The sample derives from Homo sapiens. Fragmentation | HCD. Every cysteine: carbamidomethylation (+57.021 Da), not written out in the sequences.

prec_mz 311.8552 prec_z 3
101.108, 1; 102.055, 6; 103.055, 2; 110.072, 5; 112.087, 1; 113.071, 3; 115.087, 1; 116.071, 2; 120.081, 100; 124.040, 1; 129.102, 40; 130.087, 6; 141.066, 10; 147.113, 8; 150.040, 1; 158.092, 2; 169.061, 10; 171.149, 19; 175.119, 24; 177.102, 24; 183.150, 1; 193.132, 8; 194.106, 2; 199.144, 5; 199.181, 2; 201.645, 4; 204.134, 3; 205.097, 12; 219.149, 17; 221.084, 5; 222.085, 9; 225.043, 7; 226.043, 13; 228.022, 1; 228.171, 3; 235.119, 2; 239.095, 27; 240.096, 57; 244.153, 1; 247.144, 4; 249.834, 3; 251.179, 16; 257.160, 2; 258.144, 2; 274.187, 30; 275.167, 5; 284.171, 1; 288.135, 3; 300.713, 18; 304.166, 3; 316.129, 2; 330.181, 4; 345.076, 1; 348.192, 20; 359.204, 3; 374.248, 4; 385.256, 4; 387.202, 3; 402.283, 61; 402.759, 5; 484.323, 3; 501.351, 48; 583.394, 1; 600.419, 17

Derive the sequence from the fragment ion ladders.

For the precursor at m/z 311.8552 in charge state 3+, the neutral mass is 932.544 Da.

y series (read from the C-terminus; start 19.018, water plus a proton):
y1 175.119: +156.101 = R
y2 274.187: +99.068 = V
y3 402.283: +128.096 = K
y4 501.351: +99.068 = V
y5 600.419: +99.068 = V
From the last y ion to the whole peptide (MH+): 333.13 = possibly F + W, or M(+15.99) + W

The steps fix <gap 333.13>VVKVR, where a mass stands for residues that they leave open.

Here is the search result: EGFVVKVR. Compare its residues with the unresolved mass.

333.13 = EGF (calculated 333.132)
Calculated mass 932.544 Da; observed 932.544 Da.

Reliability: 99%
Peaks accounted for: K immonium 101.108, a(1)+ 102.055, R-NH3 immonium 112.087, F immonium 120.081, y(1)-NH3+ 158.092, b(2)-H2O+ 169.061, internal-VV-CO 171.149, y(1)+ 175.119, internal-GF-CO 177.102, y(3)-NH3++ 193.132, internal-VV 199.144, y(3)++ 201.645, internal-GF 205.097, internal-FV-CO 219.149, internal-VK 228.171, internal-FV 247.144, y(6)+++ 249.834, y(4)++ 251.179, y(2)-NH3+ 257.160, y(2)+ 274.187, y(5)++ 300.713, internal-GFV 304.166, b(3)-H2O+ 316.129, y(6)++ 374.248, y(3)-NH3+ 385.256, y(3)+ 402.283, y(7)++ 402.759, y(4)-NH3+ 484.323, y(4)+ 501.351, y(5)-NH3+ 583.394, y(5)+ 600.419